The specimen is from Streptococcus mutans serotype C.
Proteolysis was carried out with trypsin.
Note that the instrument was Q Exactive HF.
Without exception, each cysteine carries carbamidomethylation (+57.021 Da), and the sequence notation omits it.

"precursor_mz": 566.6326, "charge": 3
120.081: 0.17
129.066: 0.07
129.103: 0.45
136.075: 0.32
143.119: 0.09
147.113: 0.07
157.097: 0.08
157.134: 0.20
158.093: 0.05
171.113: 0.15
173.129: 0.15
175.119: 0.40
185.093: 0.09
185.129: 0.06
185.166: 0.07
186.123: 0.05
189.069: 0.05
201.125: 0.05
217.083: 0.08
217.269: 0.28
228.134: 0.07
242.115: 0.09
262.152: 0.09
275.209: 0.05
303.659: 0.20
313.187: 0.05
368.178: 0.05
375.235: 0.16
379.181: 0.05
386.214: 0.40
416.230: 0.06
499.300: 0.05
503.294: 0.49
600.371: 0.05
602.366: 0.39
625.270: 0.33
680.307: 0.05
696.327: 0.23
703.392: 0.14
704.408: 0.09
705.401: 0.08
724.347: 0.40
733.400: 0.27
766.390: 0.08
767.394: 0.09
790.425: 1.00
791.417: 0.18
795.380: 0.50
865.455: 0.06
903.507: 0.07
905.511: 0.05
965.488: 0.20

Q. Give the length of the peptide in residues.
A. 16 residues long.

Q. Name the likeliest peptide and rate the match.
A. VMHGEAVAIGMVQISR
Certainty: secure

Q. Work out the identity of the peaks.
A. 143.119 -> internal-AV-CO, 157.134 -> internal-AI-CO, 158.093 -> y1-NH3, 171.113 -> internal-AV, 173.129 -> internal-IS-CO, 175.119 -> y1, 185.129 -> internal-AI, 189.069 -> internal-GM, 201.125 -> internal-IS, 228.134 -> internal-VQ, 262.152 -> y2, 368.178 -> b3, 375.235 -> y3, 503.294 -> y4, 602.366 -> y5, 625.270 -> b6, 724.347 -> b7, 733.400 -> y6, 790.425 -> y7, 795.380 -> b8, 903.507 -> y8, 965.488 -> b10

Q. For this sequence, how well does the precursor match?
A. That is an error of +0.4 ppm, since the calculated m/z is 566.6324.

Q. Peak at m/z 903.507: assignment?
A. Peak at m/z 903.507, assigned y8: the last 8 residues (IGMVQISR), charge 1+.

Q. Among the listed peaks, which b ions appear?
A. b3, b6, b7, b8 and b10.

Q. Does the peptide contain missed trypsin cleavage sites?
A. None present.